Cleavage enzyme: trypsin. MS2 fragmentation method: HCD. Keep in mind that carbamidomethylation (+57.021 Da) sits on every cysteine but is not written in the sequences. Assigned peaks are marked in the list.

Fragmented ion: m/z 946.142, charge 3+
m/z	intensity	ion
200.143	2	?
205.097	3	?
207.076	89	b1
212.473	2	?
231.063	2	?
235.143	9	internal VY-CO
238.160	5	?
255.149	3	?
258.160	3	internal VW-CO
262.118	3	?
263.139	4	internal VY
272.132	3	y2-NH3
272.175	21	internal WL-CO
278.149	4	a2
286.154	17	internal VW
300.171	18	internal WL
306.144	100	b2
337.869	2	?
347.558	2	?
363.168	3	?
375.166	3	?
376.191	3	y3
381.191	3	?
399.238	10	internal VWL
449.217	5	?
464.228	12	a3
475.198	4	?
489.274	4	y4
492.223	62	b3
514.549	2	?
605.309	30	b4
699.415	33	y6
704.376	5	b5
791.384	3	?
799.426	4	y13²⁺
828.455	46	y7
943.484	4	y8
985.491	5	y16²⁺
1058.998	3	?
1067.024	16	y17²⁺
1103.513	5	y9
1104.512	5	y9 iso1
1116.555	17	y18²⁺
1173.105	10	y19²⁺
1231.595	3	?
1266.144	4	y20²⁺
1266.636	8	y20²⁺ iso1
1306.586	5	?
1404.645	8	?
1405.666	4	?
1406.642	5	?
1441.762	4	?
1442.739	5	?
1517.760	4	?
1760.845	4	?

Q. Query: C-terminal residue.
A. Residue: arginine (R).

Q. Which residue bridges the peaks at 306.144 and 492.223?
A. gap=186.079; residue=tryptophan (W); residue mass=186.079

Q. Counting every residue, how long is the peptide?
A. Residue count: 22.

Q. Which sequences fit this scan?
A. [Carbamyl]-YVWLVYEQDRPLKCDEPILSNR
Confidence: 99%